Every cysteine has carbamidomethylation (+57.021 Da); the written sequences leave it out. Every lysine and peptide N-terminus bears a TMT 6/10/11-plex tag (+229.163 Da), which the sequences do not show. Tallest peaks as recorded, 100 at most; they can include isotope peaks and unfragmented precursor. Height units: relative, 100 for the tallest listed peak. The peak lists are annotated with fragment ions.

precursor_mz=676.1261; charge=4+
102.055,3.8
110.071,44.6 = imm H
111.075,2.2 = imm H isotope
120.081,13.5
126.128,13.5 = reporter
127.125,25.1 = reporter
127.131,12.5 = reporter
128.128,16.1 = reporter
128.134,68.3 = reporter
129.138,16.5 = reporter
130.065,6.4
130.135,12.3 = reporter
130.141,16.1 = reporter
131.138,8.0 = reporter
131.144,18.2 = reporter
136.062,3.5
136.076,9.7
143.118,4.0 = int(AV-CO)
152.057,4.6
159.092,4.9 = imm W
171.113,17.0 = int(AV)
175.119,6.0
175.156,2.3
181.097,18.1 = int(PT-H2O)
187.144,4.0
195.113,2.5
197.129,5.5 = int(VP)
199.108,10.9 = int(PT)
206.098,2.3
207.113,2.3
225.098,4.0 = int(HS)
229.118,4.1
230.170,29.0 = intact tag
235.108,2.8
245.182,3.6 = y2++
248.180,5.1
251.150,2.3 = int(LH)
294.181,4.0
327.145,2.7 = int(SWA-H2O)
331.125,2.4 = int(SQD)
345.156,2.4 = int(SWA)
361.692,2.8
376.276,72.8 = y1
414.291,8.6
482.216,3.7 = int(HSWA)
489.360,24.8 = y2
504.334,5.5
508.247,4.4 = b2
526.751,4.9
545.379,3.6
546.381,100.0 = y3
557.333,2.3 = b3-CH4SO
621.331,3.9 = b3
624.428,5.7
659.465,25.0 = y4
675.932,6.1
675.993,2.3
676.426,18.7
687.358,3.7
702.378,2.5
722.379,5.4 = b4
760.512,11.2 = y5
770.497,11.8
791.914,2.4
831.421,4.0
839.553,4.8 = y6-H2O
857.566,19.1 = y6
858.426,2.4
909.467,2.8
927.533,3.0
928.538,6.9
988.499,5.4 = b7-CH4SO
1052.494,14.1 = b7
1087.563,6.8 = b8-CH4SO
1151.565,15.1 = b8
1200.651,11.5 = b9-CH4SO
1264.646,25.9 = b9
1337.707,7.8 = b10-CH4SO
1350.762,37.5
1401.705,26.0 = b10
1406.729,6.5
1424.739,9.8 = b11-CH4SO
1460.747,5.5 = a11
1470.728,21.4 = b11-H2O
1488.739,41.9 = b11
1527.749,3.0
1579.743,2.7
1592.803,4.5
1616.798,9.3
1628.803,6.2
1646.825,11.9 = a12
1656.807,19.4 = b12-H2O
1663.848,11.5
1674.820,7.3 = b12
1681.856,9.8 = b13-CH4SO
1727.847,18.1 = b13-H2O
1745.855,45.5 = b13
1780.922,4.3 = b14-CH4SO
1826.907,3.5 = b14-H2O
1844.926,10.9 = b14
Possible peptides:
1. MM[+15.9949]ITSQDVLHSWAVPTLGLK	very likely
Mods: oxidation on M2 | Molecular formula: C116[13C]8H203N27[15N]2O33S2 | Theoretical neutral mass: 2700.4749 Da | Error: +0.2 ppm | From protein: Cytochrome c oxidase subunit 2 (MT-CO2, P00403) | Protein positions: 152-171 | Protein's organism: Homo sapiens

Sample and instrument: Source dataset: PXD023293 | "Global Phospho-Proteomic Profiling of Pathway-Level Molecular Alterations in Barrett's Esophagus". Species sampled: Homo sapiens. Recorded for this sample: material: esophageal biopsy; multiplexed: Barrett's esophagus, paired adjacent normal and non-Barrett's control biopsies. The protease here was trypsin. Analysis was carried out on Q Exactive HF-X. Note that fragments of known charge are reported as if singly charged.